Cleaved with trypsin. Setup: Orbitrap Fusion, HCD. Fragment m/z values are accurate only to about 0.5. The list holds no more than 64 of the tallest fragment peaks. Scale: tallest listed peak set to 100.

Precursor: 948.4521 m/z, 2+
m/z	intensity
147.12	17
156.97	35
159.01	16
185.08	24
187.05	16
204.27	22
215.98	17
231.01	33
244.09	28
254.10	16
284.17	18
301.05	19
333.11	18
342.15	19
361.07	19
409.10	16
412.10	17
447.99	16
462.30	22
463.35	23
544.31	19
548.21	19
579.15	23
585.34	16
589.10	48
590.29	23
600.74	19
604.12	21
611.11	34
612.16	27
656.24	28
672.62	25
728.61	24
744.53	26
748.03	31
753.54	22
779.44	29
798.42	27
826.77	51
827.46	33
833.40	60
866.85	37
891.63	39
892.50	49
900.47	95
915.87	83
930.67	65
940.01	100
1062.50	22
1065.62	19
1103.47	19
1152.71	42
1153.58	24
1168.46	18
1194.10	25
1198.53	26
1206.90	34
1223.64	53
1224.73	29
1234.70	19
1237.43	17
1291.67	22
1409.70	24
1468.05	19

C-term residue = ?
K, lysine.

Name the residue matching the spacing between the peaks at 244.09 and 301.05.
The match is glycine (G): gap 56.96, residue mass 57.02.

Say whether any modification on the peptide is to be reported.
No, none to report.

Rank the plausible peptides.
1. NEGENEASLAQYKESVK, probability 99%

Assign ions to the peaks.
1223.64 [y11], 826.77 [y15++], 1152.71 [y10], 891.63 [y16++], 1224.73 [y11 isotope], 656.24 [b6-NH3], 244.09 [b2], 798.42 [y14++], 744.53 [b7], 1153.58 [y10 isotope], 462.30 [y4], 753.54 [y6], 544.31 [b5], 301.05 [b3], 1065.62 [y9], 333.11 [y3], 284.17 [b3-NH3], 215.98 [a2], 412.10 [b4-H2O], 147.12 [y1]

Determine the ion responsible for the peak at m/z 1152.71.
m/z 1152.71 is due to y10, that is, the last 10 residues (SLAQYKESVK), charge 1+.